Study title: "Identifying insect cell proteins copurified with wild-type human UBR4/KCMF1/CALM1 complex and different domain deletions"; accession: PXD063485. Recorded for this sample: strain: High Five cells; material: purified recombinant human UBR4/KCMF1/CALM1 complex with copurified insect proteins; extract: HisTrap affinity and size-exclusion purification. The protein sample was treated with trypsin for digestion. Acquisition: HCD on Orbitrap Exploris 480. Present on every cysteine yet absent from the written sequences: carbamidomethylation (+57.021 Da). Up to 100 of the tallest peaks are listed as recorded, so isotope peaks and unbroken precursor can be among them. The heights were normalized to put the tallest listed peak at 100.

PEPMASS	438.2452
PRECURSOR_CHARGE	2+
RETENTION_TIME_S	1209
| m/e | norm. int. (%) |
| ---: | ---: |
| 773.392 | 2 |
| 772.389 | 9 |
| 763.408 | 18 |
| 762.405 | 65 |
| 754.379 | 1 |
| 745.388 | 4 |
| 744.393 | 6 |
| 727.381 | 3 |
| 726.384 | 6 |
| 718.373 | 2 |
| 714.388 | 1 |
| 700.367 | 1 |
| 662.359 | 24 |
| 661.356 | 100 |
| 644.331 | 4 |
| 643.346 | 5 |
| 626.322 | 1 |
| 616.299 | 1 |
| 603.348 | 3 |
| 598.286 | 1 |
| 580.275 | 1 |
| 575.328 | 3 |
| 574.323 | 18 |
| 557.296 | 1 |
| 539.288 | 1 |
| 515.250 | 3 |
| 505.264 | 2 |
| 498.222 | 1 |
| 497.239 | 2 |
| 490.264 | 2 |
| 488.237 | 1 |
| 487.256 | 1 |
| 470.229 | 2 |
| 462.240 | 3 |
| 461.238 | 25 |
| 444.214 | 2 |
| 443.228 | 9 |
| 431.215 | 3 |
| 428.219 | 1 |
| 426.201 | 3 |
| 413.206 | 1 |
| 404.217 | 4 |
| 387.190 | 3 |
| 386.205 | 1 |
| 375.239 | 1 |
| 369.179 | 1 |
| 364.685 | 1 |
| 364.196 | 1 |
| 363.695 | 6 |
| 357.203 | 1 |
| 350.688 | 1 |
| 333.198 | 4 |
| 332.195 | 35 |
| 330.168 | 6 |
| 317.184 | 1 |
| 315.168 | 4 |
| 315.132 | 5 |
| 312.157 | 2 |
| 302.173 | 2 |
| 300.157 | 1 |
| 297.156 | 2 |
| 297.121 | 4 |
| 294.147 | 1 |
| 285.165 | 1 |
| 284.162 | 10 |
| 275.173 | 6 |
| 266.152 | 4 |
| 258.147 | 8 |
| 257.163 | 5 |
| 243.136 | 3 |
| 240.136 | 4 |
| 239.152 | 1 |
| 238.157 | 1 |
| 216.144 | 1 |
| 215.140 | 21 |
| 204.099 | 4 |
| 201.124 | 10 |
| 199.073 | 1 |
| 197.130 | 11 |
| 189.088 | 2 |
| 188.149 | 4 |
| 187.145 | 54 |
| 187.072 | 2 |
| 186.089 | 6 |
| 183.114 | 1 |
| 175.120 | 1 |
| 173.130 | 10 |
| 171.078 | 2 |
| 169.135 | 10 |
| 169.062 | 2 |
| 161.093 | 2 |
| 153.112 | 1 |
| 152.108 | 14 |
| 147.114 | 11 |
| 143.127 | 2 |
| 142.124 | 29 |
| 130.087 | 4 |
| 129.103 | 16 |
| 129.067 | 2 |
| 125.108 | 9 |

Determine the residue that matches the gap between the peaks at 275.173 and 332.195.
The two peaks differ by 57.022; this matches glycine (G), residue mass 57.021.

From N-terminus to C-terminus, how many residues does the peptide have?
It has 8 residues.

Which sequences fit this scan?
#1 LTSLEGQK - 0.99

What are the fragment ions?
661.356 y6 | 762.405 y7 | 187.145 a2 | 332.195 y3 | 461.238 y4 | 662.359 y6 M+1 | 215.140 b2 | 574.323 y5 | 763.408 y7 M+1 | 129.103 y1-H2O | 147.114 y1 | 197.130 b2-H2O | 284.162 b3-H2O | 173.130 int SL-CO | 201.124 int SL | 443.228 y4-H2O | 258.147 y2-NH3 | 275.173 y2 | 744.393 y7-H2O | 186.089 int GQ | 330.168 int SLE | 643.346 y6-H2O | 315.132 int EGQ | 257.163 y2-H2O | 315.168 y3-NH3 | 297.121 int EGQ-H2O | 333.198 y3 M+1 | 188.149 a2 M+1 | 130.087 y1-NH3 | 644.331 y6-NH3 | 462.240 y4 M+1 | 243.136 int LE | 387.190 int SLEG | 575.328 y5 M+1 | 431.215 int TSLE | 189.088 int TS | 161.093 int TS-CO | 302.173 b3 | 444.214 y4-NH3 | 312.157 int SLE-H2O | 169.062 int EG-H2O | 171.078 int TS-H2O | 187.072 int EG | 300.157 int LEG | 557.296 y5-NH3 | 216.144 b2 M+1 | 285.165 b3-H2O M+1 | 183.114 int SL-H2O | 428.219 int LEGQ

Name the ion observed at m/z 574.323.
The peak at m/z 574.323 belongs to y5, i.e. the last 5 residues (LEGQK), charge 1+.

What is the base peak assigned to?
The peak at m/z 661.356 comes from y6, that is, the last 6 residues (SLEGQK), charge 1+.

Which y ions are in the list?
y1, y2, y3, y4, y5, y6 and y7.

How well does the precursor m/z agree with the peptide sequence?
The calculated m/z equals 438.2453; accordingly, the error equals -0.2 ppm.